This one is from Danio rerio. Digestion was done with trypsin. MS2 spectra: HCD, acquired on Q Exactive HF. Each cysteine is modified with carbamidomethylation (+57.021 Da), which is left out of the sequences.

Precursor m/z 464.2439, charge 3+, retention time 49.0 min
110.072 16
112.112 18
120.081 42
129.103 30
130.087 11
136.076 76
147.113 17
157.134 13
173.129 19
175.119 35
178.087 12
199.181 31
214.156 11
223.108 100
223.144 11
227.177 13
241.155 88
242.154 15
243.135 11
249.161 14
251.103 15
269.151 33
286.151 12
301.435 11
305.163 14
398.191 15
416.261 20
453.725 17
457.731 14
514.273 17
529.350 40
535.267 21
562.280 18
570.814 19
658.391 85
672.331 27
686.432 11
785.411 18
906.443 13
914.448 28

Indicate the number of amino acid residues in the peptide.
It contains 11 residues.

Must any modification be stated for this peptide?
Modifications to report: none.

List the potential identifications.
SYLIEIHCISR, probability 0.99

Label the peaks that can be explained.
imm H = 110.072; imm Y = 136.076; y1 = 175.119; a2 = 223.108; b2 = 251.103; y7^2 = 457.731; y8^2 = 514.273; y4 = 535.267; y9^2 = 570.814; y5 = 672.331; y6 = 785.411; y7 = 914.448

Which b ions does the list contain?
b2.

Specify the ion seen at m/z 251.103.
For m/z 251.103, the assignment is b2: the first 2 residues (SY), charge 1+.